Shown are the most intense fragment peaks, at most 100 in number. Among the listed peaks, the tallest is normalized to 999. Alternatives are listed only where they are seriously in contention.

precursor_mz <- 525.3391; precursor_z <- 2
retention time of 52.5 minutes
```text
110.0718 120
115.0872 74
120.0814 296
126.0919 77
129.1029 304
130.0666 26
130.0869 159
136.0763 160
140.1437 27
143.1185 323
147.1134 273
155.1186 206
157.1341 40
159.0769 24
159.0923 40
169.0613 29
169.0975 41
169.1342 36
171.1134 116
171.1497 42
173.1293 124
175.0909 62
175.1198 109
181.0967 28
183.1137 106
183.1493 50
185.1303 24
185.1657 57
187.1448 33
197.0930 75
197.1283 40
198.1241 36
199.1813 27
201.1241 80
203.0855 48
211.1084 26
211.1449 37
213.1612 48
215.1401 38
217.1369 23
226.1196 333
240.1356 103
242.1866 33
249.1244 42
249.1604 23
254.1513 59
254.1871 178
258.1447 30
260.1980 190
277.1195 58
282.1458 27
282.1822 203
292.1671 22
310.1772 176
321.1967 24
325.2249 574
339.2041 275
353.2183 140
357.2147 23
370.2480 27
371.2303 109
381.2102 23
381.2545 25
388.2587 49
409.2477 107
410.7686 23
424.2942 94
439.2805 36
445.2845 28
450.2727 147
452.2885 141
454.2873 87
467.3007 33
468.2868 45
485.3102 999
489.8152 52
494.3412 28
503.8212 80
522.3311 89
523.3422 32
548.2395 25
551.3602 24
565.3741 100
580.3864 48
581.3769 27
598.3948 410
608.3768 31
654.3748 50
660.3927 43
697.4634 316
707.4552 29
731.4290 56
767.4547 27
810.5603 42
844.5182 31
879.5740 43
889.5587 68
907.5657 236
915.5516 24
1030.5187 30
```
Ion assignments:
m/z 147.1134: y1
m/z 260.1980: y2
m/z 388.2587: y3
m/z 485.3102: y4
m/z 598.3948: y5
m/z 697.4634: y6
m/z 879.5740: y8
m/z 171.1134: b2
m/z 240.1356: b3
m/z 353.2183: b4
m/z 452.2885: b5
m/z 565.3741: b6
m/z 129.1029: y1-H2O
m/z 130.0869: y1-NH3
m/z 242.1866: y2-H2O
m/z 370.2480: y3-H2O
m/z 371.2303: y3-NH3
m/z 467.3007: y4-H2O
m/z 468.2868: y4-NH3
m/z 143.1185: a2
m/z 325.2249: a4
m/z 424.2942: a5
m/z 282.1822: int(VS(-h2o)L)
m/z 339.2041: int(LPQ)
m/z 381.2545: int(VS(-h2o)LV)
Leading candidate: AVS(-h2o)LVLPQLK [very likely, 85%]
Modifications: dehydration on S3; Error: -0.8 ppm; Intensity explained: 51%; Precursor neutral mass: 1048.664 Da; Order taken from the database: A1-V2

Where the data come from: The digestion used trypsin. How were the ions fragmented? By HCD.